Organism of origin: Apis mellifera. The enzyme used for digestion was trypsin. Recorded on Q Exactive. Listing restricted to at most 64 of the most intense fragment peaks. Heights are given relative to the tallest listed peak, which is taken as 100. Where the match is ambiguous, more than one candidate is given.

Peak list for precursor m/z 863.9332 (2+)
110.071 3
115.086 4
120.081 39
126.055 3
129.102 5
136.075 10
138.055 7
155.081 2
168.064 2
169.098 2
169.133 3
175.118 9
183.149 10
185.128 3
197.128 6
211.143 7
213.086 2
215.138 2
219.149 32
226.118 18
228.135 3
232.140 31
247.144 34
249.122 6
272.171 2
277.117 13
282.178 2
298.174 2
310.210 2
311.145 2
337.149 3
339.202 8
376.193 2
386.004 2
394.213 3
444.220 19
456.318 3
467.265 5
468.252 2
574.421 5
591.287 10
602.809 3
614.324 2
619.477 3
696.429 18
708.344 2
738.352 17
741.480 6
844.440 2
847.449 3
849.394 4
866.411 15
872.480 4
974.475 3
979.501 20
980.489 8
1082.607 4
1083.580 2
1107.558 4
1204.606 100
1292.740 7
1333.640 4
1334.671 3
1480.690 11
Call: FVFEPQLQFFPDGR
P(correct): 0.99
Calculated mass: 1725.8515 Da | Intensity explained: 68% | Backbone bonds with an ion: 11 of 13 | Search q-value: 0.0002 | Source protein: UDP-glucose:glycoprotein glucosyltransferase isoform X1 (LOC412198, A0A7M7ISX2) | Organism: Apis mellifera | Observed mass: 1725.852 Da
Fragment matches:
imm. F 120.081
y1 175.118
int. PD 213.086
a2 219.149
int. PQ 226.118
y2 232.140
b2 247.144
int. FE-CO 249.122
int. FE 277.117
int. PQL 339.202
b3 394.213
y4 444.220
y5 591.287
y10^2 602.809
y6 738.352
y7-NH3 849.394
y7 866.411
y8 979.501
y9 1107.558
y10 1204.606
y11 1333.640